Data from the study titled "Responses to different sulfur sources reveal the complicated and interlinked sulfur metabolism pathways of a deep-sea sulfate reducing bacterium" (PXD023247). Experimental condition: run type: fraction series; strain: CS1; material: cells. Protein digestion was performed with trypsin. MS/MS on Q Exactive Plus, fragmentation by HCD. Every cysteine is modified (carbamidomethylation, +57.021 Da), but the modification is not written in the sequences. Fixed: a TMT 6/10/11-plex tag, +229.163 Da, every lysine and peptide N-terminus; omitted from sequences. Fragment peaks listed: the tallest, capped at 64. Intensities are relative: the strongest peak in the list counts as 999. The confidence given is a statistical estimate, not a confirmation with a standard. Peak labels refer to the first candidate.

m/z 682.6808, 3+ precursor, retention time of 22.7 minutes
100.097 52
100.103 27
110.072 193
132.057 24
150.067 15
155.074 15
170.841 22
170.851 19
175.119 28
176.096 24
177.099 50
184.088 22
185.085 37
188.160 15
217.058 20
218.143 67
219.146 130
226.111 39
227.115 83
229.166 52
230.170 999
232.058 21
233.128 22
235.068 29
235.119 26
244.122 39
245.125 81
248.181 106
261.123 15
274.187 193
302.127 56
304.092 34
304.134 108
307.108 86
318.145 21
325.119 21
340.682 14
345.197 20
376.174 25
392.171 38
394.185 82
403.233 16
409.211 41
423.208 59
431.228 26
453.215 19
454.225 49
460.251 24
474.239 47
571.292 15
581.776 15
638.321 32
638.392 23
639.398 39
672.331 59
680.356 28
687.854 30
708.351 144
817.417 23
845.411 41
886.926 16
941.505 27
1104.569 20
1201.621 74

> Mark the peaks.
175.12 y1 +R | 274.19 y2 +V | 460.25 y4 +AD | 672.33 y6 +PD | 941.51 y9 +GLV | 1104.57 y10 +Y | 1201.62 y11 +P | 345.20 b1 +D | 474.24 b2 +E | 571.29 b3 +P | 708.35 b4 +H | 845.41 b5 +H | 423.21 b5^2 | 581.78 b8^2 +PYG | 638.32 b9^2 +L | 687.85 b10^2 +V | 886.93 b14^2 | 680.36 a4 | 817.42 a5 | 318.15 int PYG | 431.23 int PYGL | 110.07 Imm-H | 230.17 intact tag

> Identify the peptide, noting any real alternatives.
DEPHHPYGLVPDADVR - very high, 99%

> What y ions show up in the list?
y1, y2, y4, y6, y9, y10 and y11.